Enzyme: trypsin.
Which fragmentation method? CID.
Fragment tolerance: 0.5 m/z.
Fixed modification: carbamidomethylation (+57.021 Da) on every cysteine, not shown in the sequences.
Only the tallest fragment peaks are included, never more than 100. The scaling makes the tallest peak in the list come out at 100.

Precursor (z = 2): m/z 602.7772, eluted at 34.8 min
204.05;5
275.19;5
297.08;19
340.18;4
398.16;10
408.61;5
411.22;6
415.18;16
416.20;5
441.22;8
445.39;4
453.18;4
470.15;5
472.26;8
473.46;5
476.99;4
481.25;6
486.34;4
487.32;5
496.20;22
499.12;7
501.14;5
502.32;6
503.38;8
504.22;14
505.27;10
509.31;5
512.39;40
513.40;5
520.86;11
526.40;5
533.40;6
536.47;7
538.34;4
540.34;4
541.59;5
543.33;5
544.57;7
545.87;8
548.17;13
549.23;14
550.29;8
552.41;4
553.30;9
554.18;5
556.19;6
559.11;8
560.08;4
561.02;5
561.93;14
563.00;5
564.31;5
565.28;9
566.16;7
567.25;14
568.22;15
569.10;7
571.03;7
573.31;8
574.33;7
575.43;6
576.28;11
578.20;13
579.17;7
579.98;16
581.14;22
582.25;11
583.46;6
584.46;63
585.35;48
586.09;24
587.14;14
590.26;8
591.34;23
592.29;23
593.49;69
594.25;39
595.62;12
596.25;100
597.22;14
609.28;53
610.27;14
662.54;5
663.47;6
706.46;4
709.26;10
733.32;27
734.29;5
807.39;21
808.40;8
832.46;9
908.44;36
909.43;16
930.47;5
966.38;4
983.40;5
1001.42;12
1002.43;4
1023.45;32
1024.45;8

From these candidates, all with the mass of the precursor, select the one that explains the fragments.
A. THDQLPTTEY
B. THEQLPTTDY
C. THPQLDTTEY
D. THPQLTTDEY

THEQLPTTDY, option B.

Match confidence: 99%
Ion assignments:
y2: 297.08
a3: 340.18
y3: 398.16
y4-18: 481.25
b4: 496.20
y4: 499.12
b9(2+): 512.39
y5-18: 578.20
b5-18: 591.34
precursor-18(2+): 593.49
y5: 596.25
y5 13C: 597.22
b5: 609.28
b5 13C: 610.27
b6: 706.46
y6: 709.26
b7: 807.39
b7 13C: 808.40
b8: 908.44
b8 13C: 909.43
y8: 966.38
b9: 1023.45
b9 13C: 1024.45